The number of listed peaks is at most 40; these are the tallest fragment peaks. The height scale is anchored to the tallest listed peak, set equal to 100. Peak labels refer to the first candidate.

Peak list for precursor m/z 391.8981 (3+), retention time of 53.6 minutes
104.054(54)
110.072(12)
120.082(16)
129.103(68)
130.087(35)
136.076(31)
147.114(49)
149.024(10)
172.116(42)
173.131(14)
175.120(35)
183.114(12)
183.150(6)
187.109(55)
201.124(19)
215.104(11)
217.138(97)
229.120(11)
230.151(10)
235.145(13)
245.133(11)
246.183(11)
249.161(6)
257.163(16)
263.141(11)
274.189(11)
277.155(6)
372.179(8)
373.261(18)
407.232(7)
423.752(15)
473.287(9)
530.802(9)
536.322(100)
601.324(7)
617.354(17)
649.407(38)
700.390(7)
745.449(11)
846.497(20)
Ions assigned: [(147.114, "y1"), (246.183, "y2"), (617.354, "y5"), (745.449, "y6"), (846.497, "y7"), (423.752, "y7++"), (473.287, "y8++"), (530.802, "y9++"), (229.120, "b2"), (129.103, "y1-H2O"), (130.087, "y1-NH3"), (201.124, "a2"), (372.179, "internal-EEL")]
Suggested sequence: LDVTKEELVK
Probability: 0.99
Formula: C52H92N12O18
Theoretical neutral mass: 1172.6653 Da
Precursor error: +6.1 ppm
Backbone bonds with an ion: 7 of 9
From protein: Glucose-signaling factor 2 (CAALFM_C100210CA, A0A1D8PC56)
Protein positions: 225-234
Order not shown by the fragments: E6-L8

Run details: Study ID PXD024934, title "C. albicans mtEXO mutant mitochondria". The specimen is from Candida albicans. Sample conditions: material: isolated mitochondria; extract: FASP trypsin digest. Proteins were subjected to digestion with trypsin. These are HCD spectra acquired on LTQ Orbitrap Elite.